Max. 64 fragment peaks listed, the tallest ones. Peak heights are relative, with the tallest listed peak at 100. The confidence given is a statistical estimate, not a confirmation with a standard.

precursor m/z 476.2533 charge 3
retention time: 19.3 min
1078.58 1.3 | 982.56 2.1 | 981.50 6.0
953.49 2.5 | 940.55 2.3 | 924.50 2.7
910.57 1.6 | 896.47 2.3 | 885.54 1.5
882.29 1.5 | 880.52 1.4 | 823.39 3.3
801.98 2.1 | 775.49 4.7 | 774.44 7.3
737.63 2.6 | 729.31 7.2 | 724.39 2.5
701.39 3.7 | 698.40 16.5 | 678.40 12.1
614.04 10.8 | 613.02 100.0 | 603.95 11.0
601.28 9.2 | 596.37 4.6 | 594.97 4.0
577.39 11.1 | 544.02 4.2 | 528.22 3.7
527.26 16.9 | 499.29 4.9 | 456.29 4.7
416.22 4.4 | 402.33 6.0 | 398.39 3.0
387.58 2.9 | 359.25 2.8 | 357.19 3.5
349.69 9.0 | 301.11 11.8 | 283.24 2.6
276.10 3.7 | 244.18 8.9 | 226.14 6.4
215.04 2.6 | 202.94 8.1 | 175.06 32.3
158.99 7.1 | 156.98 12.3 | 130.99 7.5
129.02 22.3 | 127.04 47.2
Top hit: AMAGRLEPGAATGPK (almost certain, 99%)
PTMs: none | Formula: C60H103N19O19S | Calculated monoisotopic mass: 1425.7398 Da | Bond coverage: 8 of 14 | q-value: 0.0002 | Source protein: Membrane-associated phosphatidylinositol transfer protein 2 (Pitpnm2, Q6ZPQ6) | Residues: 1321-1335 | Protein's organism: Mus musculus | Precursor neutral mass: 1425.738 Da | Order not fixed by the main ion series: G4-R5, L6-E7, G9-A11, T12-G13, P14-K15
Peaks accounted for:
244.18 → y2
402.33 → y4
601.28 → y7
698.40 → y8
349.69 → y8++
940.55 → y10
577.39 → y12++
613.02 → y13++
678.40 → y14++
202.94 → b2
729.31 → b7
129.02 → y1-H2O
226.14 → y2-H2O
456.29 → y5-NH3
527.26 → y6-NH3
603.95 → y13-H2O++
175.06 → a2
301.11 → y3 or y7++
528.22 → y6-NH3 iso1

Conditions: Species: Mus musculus. Brain subcellular fractionation gave CHAPS-solubilised synaptic membranes; co-IP used anti-CTNND2 or IgG cross-linked to protein G magnetic beads; on-bead trypsin/LysC digestion; C18 StageTip desalting; LC-MS/MS on an Orbitrap Fusion. Protein cleavage by trypsin. For these measurements the instrument was Orbitrap Fusion and fragmentation was done by HCD. Fragments were measured at unit resolution, so match them within 0.5 m/z.